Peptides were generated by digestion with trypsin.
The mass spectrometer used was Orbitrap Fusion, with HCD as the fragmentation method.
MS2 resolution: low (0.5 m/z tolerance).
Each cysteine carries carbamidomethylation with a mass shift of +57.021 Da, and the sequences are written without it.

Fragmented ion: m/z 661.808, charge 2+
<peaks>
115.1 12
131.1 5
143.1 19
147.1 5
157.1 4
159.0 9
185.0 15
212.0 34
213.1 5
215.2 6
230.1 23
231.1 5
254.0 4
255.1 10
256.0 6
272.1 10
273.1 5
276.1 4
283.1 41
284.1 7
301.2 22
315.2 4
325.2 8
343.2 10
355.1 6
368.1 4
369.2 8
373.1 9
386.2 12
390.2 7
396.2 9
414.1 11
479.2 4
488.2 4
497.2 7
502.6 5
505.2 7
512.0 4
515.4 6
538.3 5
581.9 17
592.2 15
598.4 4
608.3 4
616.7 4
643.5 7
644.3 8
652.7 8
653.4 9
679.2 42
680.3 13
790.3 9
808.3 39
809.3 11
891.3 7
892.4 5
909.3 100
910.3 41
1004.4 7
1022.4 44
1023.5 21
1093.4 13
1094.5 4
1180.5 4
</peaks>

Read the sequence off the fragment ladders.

The precursor m/z of 661.808 at charge 2+ translates to a neutral mass of 1321.601 Da.

Reading the y ions from the C-terminus, with water plus a proton (19.018) as the start:
y1 147.1: +128.1 = K/Q
y2 276.1: +129.0 = E
y3 390.2: +114.1 = N
y4 505.2: +115.0 = D
y5 592.2: +87.0 = S
y6 679.2: +87.0 = S
y7 808.3: +129.1 = E
y8 909.3: +101.0 = T
y9 1022.4: +113.1 = L/I
y10 1093.4: +71.0 = A
y11 1180.5: +87.1 = S
The gap from the last y ion to the whole peptide (MH+) is 142.1, which corresponds to perhaps A + A

b series | from N-terminus | start H+ (1.007):
b2 143.1: +142.1 = perhaps A + A
b3 230.1: +87.0 = S
b4 301.2: +71.1 = A
b5 414.1: +112.9 = L/I
b7 644.3: +230.2 = possibly D + D, or E + T, or M + V

Reading, N- to C-terminus: [142.1 Da]SALTESSDNE(K/Q) (unresolved stretches are given as masses). Mass does not tell L from I, so L stands for either.

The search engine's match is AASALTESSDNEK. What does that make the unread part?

142.1 = AA (calculated 142.074)
The peptide's calculated mass is 1321.600 Da.

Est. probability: 0.99
Ions assigned:
- a2, 115.1
- b2, 143.1
- y1, 147.1
- b3-H2O, 212.0
- b3, 230.1
- y2, 276.1
- b4-H2O, 283.1
- b4, 301.2
- y3-NH3, 373.1
- a5, 386.2
- y3, 390.2
- b5-H2O, 396.2
- b5, 414.1
- y4-NH3, 488.2
- b6-H2O, 497.2
- y4, 505.2
- y11-H2O 2+, 581.9
- y5, 592.2
- b7, 644.3
- y6, 679.2
- y6 isotope, 680.3
- y7-H2O or a9, 790.3
- y7, 808.3
- y7 isotope, 809.3
- y8-H2O, 891.3
- y8, 909.3
- y8 isotope, 910.3
- y9-H2O, 1004.4
- y9, 1022.4
- y9 isotope, 1023.5
- y10, 1093.4
- y10 isotope, 1094.5
- y11, 1180.5